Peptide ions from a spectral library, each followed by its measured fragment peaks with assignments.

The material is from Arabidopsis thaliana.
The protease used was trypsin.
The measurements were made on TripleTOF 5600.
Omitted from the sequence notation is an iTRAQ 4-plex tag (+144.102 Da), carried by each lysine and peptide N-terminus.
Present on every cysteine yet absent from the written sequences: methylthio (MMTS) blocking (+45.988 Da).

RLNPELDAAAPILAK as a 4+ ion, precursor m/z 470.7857
145.104 8
183.144 21
198.109 9
200.110 9
201.118 7
211.141 10 internal-PI
227.104 8 internal-PE
238.174 8 y3²⁺
246.190 7
259.185 5
284.178 7
291.213 63 y1
299.198 6
340.188 5 internal-PEL
362.237 51
362.252 94 y2
363.733 9
386.296 7 a2
414.289 7 b2
431.574 8
434.254 7 b6²⁺
455.209 9 internal-PELD
466.288 8 precursor-H2O⁴⁺
475.334 100 y3
475.367 15
491.800 19
500.344 9 a3
511.304 20 b3-NH3
527.292 53 b8²⁺
528.328 15
528.346 15 b3
562.816 52 b9²⁺
563.298 7
588.416 19 y4
588.450 11
598.373 10
598.850 10
625.382 7 b4
646.877 6
685.462 18
685.469 51 y5
685.497 15
703.389 7 b12²⁺
726.425 12
726.447 8
754.410 11
754.425 23 b5
754.447 24
867.509 10 b6
964.532 9 b7-H2O
982.517 19
982.541 71 b7
982.552 24
982.603 18
1053.550 7
1053.598 15 b8
1053.634 28
1096.641 6
1124.638 11 b9
1125.645 15 b9 iso1
1167.656 9 a10
1195.651 18
1195.659 87 b10
1405.808 20 b12
P(correct): 99%

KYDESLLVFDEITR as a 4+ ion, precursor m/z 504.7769
120.079 69 imm(F)
145.102 39
328.166 15
348.199 54 b3²⁺
388.306 15
389.243 46
390.698 41 y6²⁺
404.304 17
409.243 16
447.222 31
455.247 15
455.780 15
469.184 15
485.254 20
502.802 25
511.794 23
512.779 68 b6²⁺
518.285 100 y4
518.327 39
568.816 31
569.310 46
569.336 46
618.879 41
633.314 91 y5
633.346 62
704.367 15
749.446 17
762.385 16 y6-H2O
780.394 69 y6
780.459 17
781.380 23
798.461 15
806.425 15 b4-H2O
822.459 15
824.451 39 b4
879.452 31 y7
893.460 41 b5-H2O
910.463 15
911.484 33 b5
1015.500 15
1024.572 23 b6
1040.605 15
P(correct): 99%